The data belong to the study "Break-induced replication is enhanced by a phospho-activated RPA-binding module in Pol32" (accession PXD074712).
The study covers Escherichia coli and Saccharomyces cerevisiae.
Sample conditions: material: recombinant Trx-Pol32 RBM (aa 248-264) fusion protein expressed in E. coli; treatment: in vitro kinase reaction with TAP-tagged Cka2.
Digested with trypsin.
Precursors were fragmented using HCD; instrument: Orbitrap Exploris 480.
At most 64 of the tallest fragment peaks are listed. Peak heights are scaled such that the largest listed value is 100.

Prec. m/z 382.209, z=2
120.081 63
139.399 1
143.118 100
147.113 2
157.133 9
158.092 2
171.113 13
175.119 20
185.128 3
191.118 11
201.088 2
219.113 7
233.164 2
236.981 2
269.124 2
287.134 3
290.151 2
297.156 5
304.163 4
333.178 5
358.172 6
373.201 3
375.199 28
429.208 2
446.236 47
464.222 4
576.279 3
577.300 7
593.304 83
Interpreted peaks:
mz,ion
120.08,imm(F)
143.12,a2
158.09,y1-NH3
171.11,b2
175.12,y1
191.12,int(FA-CO)
201.09,int(AE)
219.11,int(FA)
287.13,y2-NH3
290.15,int(FAA)
297.16,y5++
304.16,y2
358.17,y3-NH3
373.20,prec-H2O++
375.20,y3
429.21,y4-NH3
446.24,y4
576.28,y5-NH3
593.30,y5
Top candidate: GIFAAER
Confidence: 98%
Mods: none | Molecular formula: C34H54N10O10 | Calculated mass: 762.4024 Da | Protein match: Fe(3+) dicitrate-binding periplasmic protein FecB (fecB, P15028) | Observed mass: 762.403 Da